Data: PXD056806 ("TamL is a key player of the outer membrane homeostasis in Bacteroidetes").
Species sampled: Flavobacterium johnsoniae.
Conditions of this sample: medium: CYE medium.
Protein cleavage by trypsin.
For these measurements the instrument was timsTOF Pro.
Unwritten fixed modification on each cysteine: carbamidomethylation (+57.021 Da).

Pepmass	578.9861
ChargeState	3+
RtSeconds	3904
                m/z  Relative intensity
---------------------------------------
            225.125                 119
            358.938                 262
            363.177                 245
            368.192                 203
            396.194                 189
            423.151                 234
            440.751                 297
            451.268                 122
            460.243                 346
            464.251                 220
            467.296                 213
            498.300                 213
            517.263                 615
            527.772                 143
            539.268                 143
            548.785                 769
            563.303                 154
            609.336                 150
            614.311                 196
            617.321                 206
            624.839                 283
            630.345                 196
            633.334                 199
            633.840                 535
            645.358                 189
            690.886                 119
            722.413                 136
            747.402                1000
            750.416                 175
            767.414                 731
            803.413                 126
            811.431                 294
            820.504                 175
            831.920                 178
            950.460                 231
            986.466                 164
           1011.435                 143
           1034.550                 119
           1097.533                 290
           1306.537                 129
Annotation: 225.125 (b2-17); 440.751 (y8^2+); 451.268 (b4-18); 460.243 (y4); 517.263 (y5); 548.785 (y10^2+); 624.839 (y12-18^2+); 630.345 (y6); 633.840 (y12^2+); 722.413 (b7-18); 747.402 (y14^2+); 767.414 (y7); 811.431 (y15^2+)
Candidate peptides: {"LQNLGITDIHLGTPDK": "99%"}
Mods: none
Matched intensity: 52%
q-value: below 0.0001
Protein match: 3-deoxy-D-manno-octulosonate 8-phosphate phosphatase (KDO 8-P phosphatase) (SAMN05444388_11029, A0A1M5SK92)
Taxon: Flavobacterium johnsoniae
Observed mass: 1733.936 Da
Order not fixed by the main ion series: N3-L4, G5-I6, T7-D8, T13-K16